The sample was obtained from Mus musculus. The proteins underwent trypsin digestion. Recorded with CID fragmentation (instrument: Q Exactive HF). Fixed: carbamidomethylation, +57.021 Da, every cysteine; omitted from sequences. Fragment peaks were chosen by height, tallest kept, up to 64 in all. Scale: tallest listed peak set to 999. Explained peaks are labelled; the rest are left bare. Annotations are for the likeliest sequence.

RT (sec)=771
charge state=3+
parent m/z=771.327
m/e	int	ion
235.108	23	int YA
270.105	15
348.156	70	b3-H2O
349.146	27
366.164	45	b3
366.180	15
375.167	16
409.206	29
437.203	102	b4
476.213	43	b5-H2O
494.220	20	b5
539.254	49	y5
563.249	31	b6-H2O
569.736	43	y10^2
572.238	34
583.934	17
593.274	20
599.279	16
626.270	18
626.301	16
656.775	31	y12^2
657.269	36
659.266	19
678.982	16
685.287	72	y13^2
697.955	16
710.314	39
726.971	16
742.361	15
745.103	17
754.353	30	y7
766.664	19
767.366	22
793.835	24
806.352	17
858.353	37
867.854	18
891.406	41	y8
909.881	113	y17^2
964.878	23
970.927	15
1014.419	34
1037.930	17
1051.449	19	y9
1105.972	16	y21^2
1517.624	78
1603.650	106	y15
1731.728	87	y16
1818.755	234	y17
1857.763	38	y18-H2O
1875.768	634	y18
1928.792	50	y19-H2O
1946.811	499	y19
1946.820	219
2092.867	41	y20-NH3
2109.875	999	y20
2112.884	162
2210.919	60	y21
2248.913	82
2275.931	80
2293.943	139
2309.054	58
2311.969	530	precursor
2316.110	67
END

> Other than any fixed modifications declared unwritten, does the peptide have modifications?
No, none.

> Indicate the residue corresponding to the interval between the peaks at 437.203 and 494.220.
The peaks are 57.017 apart, matching glycine (G) with residue mass 57.021.

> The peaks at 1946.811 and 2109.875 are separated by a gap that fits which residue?
The match is tyrosine (Y): gap 163.064, residue mass 163.063.

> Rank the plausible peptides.
TTYAGSQSFGSSSCHSQGYGSR
Reliability: 99%

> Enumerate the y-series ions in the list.
y5, y7, y8, y9, y10, y12, y13, y15, y16, y17, y18, y19, y20 and y21.

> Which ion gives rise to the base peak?
At m/z 2109.875 the ion is y20, which denotes the last 20 residues (YAGSQSFGSSSCHSQGYGSR), charge 1+.